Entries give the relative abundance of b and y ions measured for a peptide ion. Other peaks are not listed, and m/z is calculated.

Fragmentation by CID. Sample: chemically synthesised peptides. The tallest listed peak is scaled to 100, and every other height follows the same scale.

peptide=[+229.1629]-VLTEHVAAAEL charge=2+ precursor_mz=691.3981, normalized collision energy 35
(405.240,23) b5²⁺,
(442.323,2) b2,
(454.774,26) b6²⁺,
(474.256,2) y5,
(490.292,48) b7²⁺,
(525.811,56) b8²⁺,
(543.370,1) b3,
(561.329,54) b9²⁺,
(573.324,1) y6,
(625.851,100) b10²⁺,
(672.413,7) b4,
(809.472,9) b5,
(908.540,13) b6,
(979.577,4) b7,
(1050.615,1) b8,
(1121.652,1) b9

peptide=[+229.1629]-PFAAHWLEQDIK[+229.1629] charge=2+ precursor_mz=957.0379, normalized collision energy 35
(376.276,31) y1,
(470.256,1) b6²⁺,
(474.291,30) b2,
(489.360,100) y2,
(545.328,49) b3,
(591.319,3) b8²⁺,
(604.387,14) y3,
(616.366,62) b4,
(649.359,3) y8²⁺,
(655.348,2) b9²⁺,
(712.862,14) b10²⁺,
(720.396,1) y10²⁺,
(732.445,29) y4,
(753.424,62) b5,
(769.404,3) b11²⁺,
(793.930,1) y11²⁺,
(861.488,33) y5,
(939.504,49) b6,
(974.572,43) y6,
(1052.588,28) b7,
(1160.651,63) y7,
(1181.630,33) b8,
(1297.710,57) y8,
(1309.689,14) b9,
(1368.747,26) y9,
(1424.716,88) b10,
(1439.784,14) y10,
(1537.800,19) b11,
(1586.853,4) y11

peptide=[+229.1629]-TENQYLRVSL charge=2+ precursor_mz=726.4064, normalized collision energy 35
(219.134,1) y2,
(331.218,10) b1,
(460.260,29) b2,
(474.303,11) y4,
(567.809,100) b7²⁺,
(574.303,16) b3,
(587.388,11) y5,
(617.343,14) b8²⁺,
(660.859,31) b9²⁺,
(702.362,38) b4,
(750.451,11) y6,
(865.425,47) b5,
(878.509,9) y7,
(978.509,28) b6,
(992.552,39) y8,
(1121.595,18) y9,
(1134.610,1) b7

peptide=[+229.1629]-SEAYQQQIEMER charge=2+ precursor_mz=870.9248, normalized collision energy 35
(317.202,29) b1,
(403.197,2) y6²⁺,
(435.202,41) y3,
(446.245,68) b2,
(467.227,5) y7²⁺,
(517.282,83) b3,
(531.256,7) y8²⁺,
(564.245,39) y4,
(612.788,5) y9²⁺,
(648.306,5) y10²⁺,
(677.329,46) y5,
(680.345,56) b4,
(805.387,88) y6,
(808.404,100) b5,
(933.446,49) y7,
(936.462,90) b6,
(1061.504,41) y8,
(1064.521,71) b7,
(1177.605,66) b8,
(1224.568,68) y9,
(1295.605,90) y10,
(1306.648,98) b9,
(1424.647,12) y11,
(1437.688,7) b10,
(1566.731,80) b11

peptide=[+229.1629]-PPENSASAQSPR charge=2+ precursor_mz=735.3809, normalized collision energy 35
(272.172,10) y2,
(323.169,1) y6²⁺,
(327.223,1) b1,
(358.688,3) y7²⁺,
(359.204,7) y3,
(402.204,4) y8²⁺,
(487.262,7) y4,
(523.747,3) y10²⁺,
(553.318,48) b3,
(558.299,11) y5,
(572.273,4) y11²⁺,
(645.331,18) y6,
(667.361,18) b4,
(716.369,14) y7,
(754.393,15) b5,
(803.401,13) y8,
(825.430,28) b6,
(912.462,27) b7,
(917.444,70) y9,
(983.500,25) b8,
(1046.486,11) y10,
(1111.558,41) b9,
(1143.539,100) y11,
(1198.590,39) b10,
(1295.643,15) b11

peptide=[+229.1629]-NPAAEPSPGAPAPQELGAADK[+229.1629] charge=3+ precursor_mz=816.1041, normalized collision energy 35
(344.213,5) b1,
(376.276,100) y1,
(491.303,26) y2,
(512.303,3) b3,
(562.340,21) y3,
(579.322,29) y9²⁺,
(583.340,11) b4,
(633.377,8) y4,
(663.367,79) y11²⁺,
(690.398,34) y5,
(698.885,5) y12²⁺,
(712.383,47) b5,
(775.922,79) y14²⁺,
(803.482,8) y6,
(867.965,32) y16²⁺,
(896.468,47) b7,
(932.525,13) y7,
(1050.542,3) b9,
(1052.050,3) y20²⁺,
(1121.579,39) b10,
(1157.636,16) y9,
(1289.669,16) b12,
(1325.726,18) y11

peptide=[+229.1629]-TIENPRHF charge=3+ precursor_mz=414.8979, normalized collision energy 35
(166.086,15) y1,
(230.127,2) y3²⁺,
(278.653,48) y4²⁺,
(303.145,6) y2,
(331.218,4) b1,
(335.675,28) y5²⁺,
(400.196,8) y6²⁺,
(444.302,19) b2,
(456.738,2) y7²⁺,
(459.246,3) y3,
(470.774,23) b6²⁺,
(539.304,100) b7²⁺,
(556.299,21) y4,
(573.345,27) b3,
(670.342,22) y5,
(687.387,9) b4

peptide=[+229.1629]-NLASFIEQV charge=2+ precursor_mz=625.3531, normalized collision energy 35
(246.145,9) y2,
(344.213,3) b1,
(375.187,14) y3,
(457.297,4) b2,
(488.271,10) y4,
(528.334,17) b3,
(615.366,18) b4,
(635.340,4) y5,
(722.372,8) y6,
(762.435,35) b5,
(793.409,2) y7,
(875.519,100) b6,
(906.493,2) y8,
(1004.561,39) b7

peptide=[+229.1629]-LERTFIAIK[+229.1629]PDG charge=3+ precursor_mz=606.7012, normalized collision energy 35
(288.119,25) y3,
(314.703,25) b3²⁺,
(438.761,12) b5²⁺,
(472.297,25) b2,
(495.303,25) b6²⁺,
(530.821,25) b7²⁺,
(587.363,50) b8²⁺,
(645.377,25) y4,
(673.903,25) y10²⁺,
(758.461,37) y5,
(765.992,100) b9²⁺,
(829.498,25) y6